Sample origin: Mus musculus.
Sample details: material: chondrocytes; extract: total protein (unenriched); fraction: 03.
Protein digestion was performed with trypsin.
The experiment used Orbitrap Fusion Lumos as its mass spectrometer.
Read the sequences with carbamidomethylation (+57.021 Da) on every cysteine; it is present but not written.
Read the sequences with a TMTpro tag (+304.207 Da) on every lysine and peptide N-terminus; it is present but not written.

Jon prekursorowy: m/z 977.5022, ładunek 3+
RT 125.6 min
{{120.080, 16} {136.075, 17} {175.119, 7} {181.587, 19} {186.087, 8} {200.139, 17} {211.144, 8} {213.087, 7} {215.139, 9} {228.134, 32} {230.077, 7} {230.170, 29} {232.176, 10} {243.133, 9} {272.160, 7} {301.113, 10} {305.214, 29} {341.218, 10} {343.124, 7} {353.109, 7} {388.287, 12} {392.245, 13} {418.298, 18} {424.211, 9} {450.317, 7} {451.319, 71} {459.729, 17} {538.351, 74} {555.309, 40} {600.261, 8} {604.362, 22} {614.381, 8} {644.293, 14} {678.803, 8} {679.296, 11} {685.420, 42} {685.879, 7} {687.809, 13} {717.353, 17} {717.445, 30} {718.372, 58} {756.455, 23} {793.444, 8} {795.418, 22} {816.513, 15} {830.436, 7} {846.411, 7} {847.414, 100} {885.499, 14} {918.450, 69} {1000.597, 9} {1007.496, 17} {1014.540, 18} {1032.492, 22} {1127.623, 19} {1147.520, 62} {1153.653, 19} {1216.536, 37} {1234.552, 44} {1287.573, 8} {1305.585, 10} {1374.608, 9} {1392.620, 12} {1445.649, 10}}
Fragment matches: 120.080 imm F, 136.075 imm Y, 186.087 int(AN), 200.139 int(IN-CO), 215.139 int(IE-CO), 228.134 int(IN), 230.077 int(ND), 243.133 int(IE), 272.160 int(SAI), 301.113 int(AND), 305.214 cleaved tag, 341.218 int(INI), 392.245 b1, 451.319 y1, 538.351 y2, 555.309 b2, 685.420 y3, 718.372 b3, 756.455 y4, 847.414 b4, 885.499 y5, 918.450 b5, 1014.540 y6, 1032.492 b6, 1127.623 y7, 1147.520 b7, 1216.536 b8-H2O, 1234.552 b8, 1287.573 b9-H2O, 1305.585 b9, 1374.608 b10-H2O, 1392.620 b10, 1445.649 b11-H2O
Potential peptides:
1) SYYEANDSASAINIIEEAFSK (prob. 99%)
Modifications: only the fixed ones | Monoisotopic mass: 2929.4842 Da | Matched intensity: 70% | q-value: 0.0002 | Species: Mus musculus